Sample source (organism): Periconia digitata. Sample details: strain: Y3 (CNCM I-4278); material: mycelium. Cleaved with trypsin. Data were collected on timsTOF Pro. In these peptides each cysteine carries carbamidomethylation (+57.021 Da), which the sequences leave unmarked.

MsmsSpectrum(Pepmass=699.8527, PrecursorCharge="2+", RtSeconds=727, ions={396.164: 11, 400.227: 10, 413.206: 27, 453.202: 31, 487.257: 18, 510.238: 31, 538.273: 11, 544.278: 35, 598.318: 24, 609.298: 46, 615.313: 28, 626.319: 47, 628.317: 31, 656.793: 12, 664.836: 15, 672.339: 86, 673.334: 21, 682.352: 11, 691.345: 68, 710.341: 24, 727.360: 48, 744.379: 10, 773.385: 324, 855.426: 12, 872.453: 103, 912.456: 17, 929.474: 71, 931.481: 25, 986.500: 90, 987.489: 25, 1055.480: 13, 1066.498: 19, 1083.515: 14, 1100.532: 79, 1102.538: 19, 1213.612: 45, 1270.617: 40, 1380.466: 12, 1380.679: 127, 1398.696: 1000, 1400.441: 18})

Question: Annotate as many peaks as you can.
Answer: 400.227 (y4+) | 487.257 (y5+) | 544.278 (y6+) | 615.313 (y7+) | 672.339 (y8+) | 773.385 (y9+) | 872.453 (y10+) | 929.474 (y11+) | 986.500 (y12+) | 1100.532 (y13+) | 1213.612 (y14+) | 413.206 (b5+) | 626.319 (b8+) | 727.360 (b9+) | 855.426 (b11+) | 912.456 (b12+) | 1083.515 (y13-NH3+) | 598.318 (y14-H2O++) | 453.202 (b6-NH3+) | 609.298 (b8-NH3+) | 710.341 (b9-NH3+) | 691.345 (p-NH3++) | 1398.696 (p+)

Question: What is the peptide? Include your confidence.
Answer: AGGLNGGVTGAGSGPAR (prob. 99%)

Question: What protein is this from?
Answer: DUF7732 domain-containing protein (PDIGIT_LOCUS12621, A0A9W4UQV3), residues 95 to 111.

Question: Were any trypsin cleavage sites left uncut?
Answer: No missed sites.

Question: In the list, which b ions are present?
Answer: b5, b8, b9, b11 and b12.